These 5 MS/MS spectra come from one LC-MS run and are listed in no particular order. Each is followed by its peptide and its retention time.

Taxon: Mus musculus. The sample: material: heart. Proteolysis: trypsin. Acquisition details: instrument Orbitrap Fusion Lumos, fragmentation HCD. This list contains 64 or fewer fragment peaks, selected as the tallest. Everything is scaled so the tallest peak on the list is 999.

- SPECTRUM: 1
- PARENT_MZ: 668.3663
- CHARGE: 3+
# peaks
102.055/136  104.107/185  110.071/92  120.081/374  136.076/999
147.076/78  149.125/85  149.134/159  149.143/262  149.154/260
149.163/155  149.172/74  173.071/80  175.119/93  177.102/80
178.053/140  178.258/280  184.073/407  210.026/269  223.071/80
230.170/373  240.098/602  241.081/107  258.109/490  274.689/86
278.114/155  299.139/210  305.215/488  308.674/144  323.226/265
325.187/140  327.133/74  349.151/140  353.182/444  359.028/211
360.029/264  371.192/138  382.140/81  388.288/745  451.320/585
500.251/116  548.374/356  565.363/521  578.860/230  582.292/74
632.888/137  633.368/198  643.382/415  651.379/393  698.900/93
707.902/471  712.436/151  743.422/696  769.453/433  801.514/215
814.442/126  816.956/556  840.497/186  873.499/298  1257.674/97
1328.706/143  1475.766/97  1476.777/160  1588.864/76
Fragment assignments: y(1) +K[TMTpro] = 451.320, y(2) +P = 548.374, y(2) 2+ = 274.689, y(5) +PGV = 801.514, y(9) 2+ = 578.860, y(10) 2+ +E = 643.382, y(11) 2+ +E = 707.902, y(12) 2+ +A = 743.422, y(13) 2+ +F = 816.956, y(14) 2+ +L = 873.499, b(2) +EQ = 258.109, b(3) +L = 371.192, y(11)-H2O 2+ = 698.900, b(2)-H2O = 240.098, b(2)-NH3 = 241.081, b(3)-H2O = 353.182, b(4)-H2O = 500.251, a(1) = 102.055, imm. F = 120.081, intact tag = 305.215
Plausible peptides:
1) EQLFAEEAGARPGVPK[TMTpro] [99%]
Recorded at 44.4 min

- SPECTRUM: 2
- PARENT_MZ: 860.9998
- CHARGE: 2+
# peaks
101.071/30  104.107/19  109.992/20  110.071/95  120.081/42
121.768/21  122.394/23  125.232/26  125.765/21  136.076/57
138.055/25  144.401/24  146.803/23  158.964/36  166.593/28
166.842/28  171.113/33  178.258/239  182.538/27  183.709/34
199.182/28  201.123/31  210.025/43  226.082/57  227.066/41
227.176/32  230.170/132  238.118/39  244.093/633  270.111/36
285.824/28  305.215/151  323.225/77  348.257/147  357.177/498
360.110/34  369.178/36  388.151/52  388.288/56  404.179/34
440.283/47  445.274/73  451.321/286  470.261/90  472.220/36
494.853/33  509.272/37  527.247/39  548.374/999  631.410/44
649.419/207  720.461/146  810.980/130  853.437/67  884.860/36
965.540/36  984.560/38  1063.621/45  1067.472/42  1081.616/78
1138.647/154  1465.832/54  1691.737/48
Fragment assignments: y(1) +K[TMTpro] = 451.321, y(2) +P = 548.374, y(3) +T = 649.419, y(4) +A = 720.461, y(6) +TY = 984.560, y(7) +P = 1081.616, y(8) +G = 1138.647, b(2) +DQ = 244.093, b(3) +L = 357.177, b(4) +L = 470.261, y(3)-H2O = 631.410, y(7)-H2O = 1063.621, b(2)-H2O = 226.082, b(2)-NH3 = 227.066, int(LG) = 171.113, int(LL-CO) = 199.182, int(LL) = 227.176, imm. Q = 101.071, imm. Y = 136.076, intact tag = 305.215
Plausible peptides:
1) DQLLLGPTYATPK[TMTpro] [99%]
Recorded at 60.8 min

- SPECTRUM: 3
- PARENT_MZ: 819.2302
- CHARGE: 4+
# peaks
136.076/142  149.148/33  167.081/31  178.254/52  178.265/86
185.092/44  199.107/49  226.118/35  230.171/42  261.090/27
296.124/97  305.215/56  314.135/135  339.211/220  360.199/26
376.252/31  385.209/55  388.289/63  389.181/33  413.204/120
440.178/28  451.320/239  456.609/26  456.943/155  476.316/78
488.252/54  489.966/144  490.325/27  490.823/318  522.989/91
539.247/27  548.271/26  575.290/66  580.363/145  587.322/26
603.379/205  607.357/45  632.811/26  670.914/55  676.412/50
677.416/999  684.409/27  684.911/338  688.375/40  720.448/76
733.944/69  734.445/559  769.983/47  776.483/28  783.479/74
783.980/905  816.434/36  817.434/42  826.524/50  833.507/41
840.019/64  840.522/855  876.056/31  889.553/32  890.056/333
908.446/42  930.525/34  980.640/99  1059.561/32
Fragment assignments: y(1) +K[TMTpro] = 451.320, y(2) +E = 580.363, y(3) +P = 677.416, y(3) 2+ = 339.211, y(4) +V = 776.483, y(5) +G = 833.507, b(1) +[TMTpro]-A = 376.252, b(4) +TAK[TMTpro] = 980.640, b(4) 2+ = 490.823, b(6) 2+ +PQ = 603.379, b(7) 2+ +Y = 684.911, b(8) 2+ +V = 734.445, b(9) 2+ +V = 783.980, b(10) 2+ +L = 840.522, b(11) 2+ +V = 890.056, int(PS-H2O) = 167.081, int(PS) = 185.092, int(PQ) = 226.118, int(PSE-H2O) = 296.124, int(PSE) = 314.135, int(PQY) = 389.181, int(VPSE) = 413.204, int(PQYV) = 488.252, int(PQYVV) = 587.322, imm. Y = 136.076, intact tag = 305.215
Plausible peptides:
1) [TMTpro]-ATAK[TMTpro]PQYVVLVPSEVYSGVPEK[TMTpro] [99%]
Recorded at 78.7 min

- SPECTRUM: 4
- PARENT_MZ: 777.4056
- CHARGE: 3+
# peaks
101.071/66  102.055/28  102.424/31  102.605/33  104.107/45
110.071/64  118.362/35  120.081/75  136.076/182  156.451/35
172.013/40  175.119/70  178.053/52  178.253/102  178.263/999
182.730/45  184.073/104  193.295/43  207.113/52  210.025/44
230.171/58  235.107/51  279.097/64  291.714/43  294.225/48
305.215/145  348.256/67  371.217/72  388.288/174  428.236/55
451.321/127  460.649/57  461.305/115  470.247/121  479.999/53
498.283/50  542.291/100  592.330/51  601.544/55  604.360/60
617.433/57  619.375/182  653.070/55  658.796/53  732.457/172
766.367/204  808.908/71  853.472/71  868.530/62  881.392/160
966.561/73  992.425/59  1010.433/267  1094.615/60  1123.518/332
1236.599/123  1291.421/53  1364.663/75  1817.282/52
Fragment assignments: y(1) +R = 175.119, y(6) = 766.367, y(7) +D = 881.392, y(8) +E = 1010.433, y(9) +L = 1123.518, y(10) +L = 1236.599, y(11) +Q = 1364.663, b(3) +IK[TMTpro]A = 617.433, b(4) +D = 732.457, b(6) +YA = 966.561, b(7) +Q = 1094.615, y(8)-H2O = 992.425, int(K[TMTpro]AD) = 619.375, imm. Q = 101.071, imm. E = 102.055, imm. F = 120.081, imm. Y = 136.076, intact tag = 305.215
Plausible peptides:
1) IK[TMTpro]ADYAQLLEDMQNAFR [90%]
Recorded at 100.5 min

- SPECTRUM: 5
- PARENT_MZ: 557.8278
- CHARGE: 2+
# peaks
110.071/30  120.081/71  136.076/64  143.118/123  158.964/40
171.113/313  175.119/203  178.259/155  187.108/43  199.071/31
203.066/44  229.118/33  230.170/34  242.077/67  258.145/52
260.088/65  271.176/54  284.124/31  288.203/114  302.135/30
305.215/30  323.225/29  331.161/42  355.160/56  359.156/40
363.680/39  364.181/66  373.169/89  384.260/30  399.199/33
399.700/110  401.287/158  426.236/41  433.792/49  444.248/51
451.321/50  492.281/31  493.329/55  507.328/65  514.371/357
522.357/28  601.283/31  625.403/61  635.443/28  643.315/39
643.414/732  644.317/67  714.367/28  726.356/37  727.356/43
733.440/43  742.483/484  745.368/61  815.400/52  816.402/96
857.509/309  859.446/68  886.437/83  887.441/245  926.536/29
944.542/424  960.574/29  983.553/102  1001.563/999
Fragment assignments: y(1) +R = 175.119, y(2) +L = 288.203, y(3) +L = 401.287, y(4) +L = 514.371, y(5) +E = 643.414, y(6) +V = 742.483, y(7) +D = 857.509, y(8) +S = 944.542, y(9) +G = 1001.563, b(2) +LG = 171.113, b(3) +S = 258.145, b(4) +D = 373.169, b(6) +VE = 601.283, b(7) +L = 714.367, y(2)-NH3 = 271.176, y(3)-NH3 = 384.260, y(5)-H2O = 625.403, y(8)-H2O = 926.536, y(9)-H2O = 983.553, y(9)-H2O 2+ = 492.281, b(4)-H2O = 355.160, a(2) = 143.118, int(SD) = 203.066, int(VE) = 229.118, int(GSD-H2O) = 242.077, int(GSD) = 260.088, int(SDV-H2O) = 284.124, int(SDV) = 302.135, int(GSDV) = 359.156
Plausible peptides:
1) LGSDVELLLR [99%]
Recorded at 61.8 min